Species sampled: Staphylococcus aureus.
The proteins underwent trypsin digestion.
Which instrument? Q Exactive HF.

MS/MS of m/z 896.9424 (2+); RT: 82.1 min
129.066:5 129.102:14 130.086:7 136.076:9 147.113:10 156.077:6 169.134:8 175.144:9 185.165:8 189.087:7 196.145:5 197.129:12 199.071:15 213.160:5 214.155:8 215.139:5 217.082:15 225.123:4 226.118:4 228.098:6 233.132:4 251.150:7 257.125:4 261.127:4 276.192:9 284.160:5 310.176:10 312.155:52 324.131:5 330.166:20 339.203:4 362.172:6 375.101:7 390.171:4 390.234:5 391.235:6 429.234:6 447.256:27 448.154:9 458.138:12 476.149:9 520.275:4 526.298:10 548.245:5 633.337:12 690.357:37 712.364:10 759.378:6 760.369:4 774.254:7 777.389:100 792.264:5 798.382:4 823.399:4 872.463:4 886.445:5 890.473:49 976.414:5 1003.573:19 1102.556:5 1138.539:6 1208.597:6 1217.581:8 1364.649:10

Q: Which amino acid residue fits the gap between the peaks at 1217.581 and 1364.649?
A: With a residue mass of 147.068, phenylalanine (F) matches the gap of 147.068.

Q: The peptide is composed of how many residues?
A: 15 amino acid residues.

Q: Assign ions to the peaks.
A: 147.113 = y1 | 526.298 = y4 | 712.364 = y6 | 1102.556 = y9 | 1217.581 = y10 | 1364.649 = y11 | 217.082 = b2 | 330.166 = b3 | 429.234 = b4 | 1138.539 = b10 | 129.102 = y1-H2O | 130.086 = y1-NH3 | 823.399 = y7-NH3 | 199.071 = b2-H2O | 312.155 = b3-H2O | 189.087 = a2 | 324.131 = int GEH | 362.172 = int VFD | 136.076 = imm. Y

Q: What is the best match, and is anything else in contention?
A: DTLVFDVYQGEHLEK, probability 99%

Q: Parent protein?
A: Phenylalanine--tRNA ligase beta subunit (pheT, Q9AGR3), residues 744 to 758; number of other genes with the same peptide: 5.